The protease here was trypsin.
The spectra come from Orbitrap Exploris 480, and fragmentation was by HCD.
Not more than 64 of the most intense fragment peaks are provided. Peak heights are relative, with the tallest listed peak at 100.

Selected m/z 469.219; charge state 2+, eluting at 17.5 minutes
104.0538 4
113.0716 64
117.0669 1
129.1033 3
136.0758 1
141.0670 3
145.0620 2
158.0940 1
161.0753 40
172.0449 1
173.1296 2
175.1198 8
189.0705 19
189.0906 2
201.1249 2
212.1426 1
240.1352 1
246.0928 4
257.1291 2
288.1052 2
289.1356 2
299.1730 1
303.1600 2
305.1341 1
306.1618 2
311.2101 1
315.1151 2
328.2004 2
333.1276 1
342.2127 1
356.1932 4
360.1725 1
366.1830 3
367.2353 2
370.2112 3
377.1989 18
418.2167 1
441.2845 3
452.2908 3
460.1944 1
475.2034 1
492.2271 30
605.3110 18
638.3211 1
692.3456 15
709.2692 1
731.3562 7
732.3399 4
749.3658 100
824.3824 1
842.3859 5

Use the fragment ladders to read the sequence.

Taking the precursor at m/z 469.219 with its charge of 2+, we get a neutral mass of 936.423 Da.

y ladder (C-terminus first), start = water + proton (19.018):
y1 175.1198: +156.1020 = R
y2 306.1618: +131.0420 = M
y3 377.1989: +71.0371 = A
y4 492.2271: +115.0282 = D
y5 605.3110: +113.0839 = L/I
y6 692.3456: +87.0346 = S
y7 749.3658: +57.0202 = G
Whole peptide (MH+) minus the last y ion: 188.06 = possibly G + M, or S + T (order not shown)

We read the b series from the N-terminus, starting from a proton (1.007):
b2 189.0705: +188.0632 = possibly G + M, or S + T (order not shown)
b3 246.0928: +57.0223 = G
b4 333.1276: +87.0348 = S

Together the steps give [188.0632]GSLDAMR, with each open stretch written as its mass. L = Leu or Ile.

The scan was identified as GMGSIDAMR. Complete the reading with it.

- GM: calculated 188.062, observed 188.0632
Its calculated mass is 936.416 Da, and the precursor gives 936.423.

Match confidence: secure
What each peak is:
* 749.3658 = y7
* 161.0753 = a2
* 492.2271 = y4
* 189.0705 = b2
* 377.1989 = y3
* 605.3110 = y5
* 692.3456 = y6
* 175.1198 = y1
* 731.3562 = y7-H2O
* 104.0538 = imm(M)
* 246.0928 = b3
* 732.3399 = y7-NH3
* 366.1830 = y7-H2O²⁺
* 315.1151 = b4-H2O
* 145.0620 = internal GS
* 303.1600 = y5²⁺
* 306.1618 = y2
* 173.1296 = internal SI-CO
* 289.1356 = y2-NH3
* 201.1249 = internal SI
* 475.2034 = y4-NH3
* 333.1276 = b4
* 117.0669 = internal GS-CO
* 360.1725 = y3-NH3
* 158.0940 = y1-NH3